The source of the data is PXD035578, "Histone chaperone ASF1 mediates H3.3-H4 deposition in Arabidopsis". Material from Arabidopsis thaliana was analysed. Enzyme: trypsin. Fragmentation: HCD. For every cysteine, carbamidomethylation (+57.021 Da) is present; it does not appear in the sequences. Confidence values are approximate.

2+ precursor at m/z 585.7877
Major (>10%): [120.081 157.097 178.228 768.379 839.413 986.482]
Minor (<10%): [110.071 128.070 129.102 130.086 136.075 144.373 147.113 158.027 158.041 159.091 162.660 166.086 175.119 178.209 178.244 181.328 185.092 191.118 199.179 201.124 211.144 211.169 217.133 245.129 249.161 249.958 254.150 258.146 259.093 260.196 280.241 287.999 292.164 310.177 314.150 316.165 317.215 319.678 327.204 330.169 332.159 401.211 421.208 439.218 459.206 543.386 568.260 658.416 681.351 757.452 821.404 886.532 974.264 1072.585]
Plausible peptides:
1. SPFASLEEYK (confidence 99%)
Mods: none | Elemental formula: C54H79N11O18 | Monoisotopic mass: 1169.5605 Da | Share of listed intensity explained: 43% | Bond coverage: 8 of 9 | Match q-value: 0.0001 | Measured neutral mass: 1169.561 Da | Order not fixed by the main ion series: S1-P2
Peak labels:
a2 157.097
y7 839.413
Imm-F 120.081
y8 986.482
y6 768.379
b2 185.092
y1-H2O 129.102
y2 310.177
y1 147.113
Imm-Y 136.075
b3-H2O 314.150
y3-H2O 421.208
y4 568.260
y1-NH3 130.086
b3 332.159
y3 439.218
y7-H2O 821.404
y5 681.351
int(PFA) 316.165
int(SLEE) 459.206
y2-H2O 292.164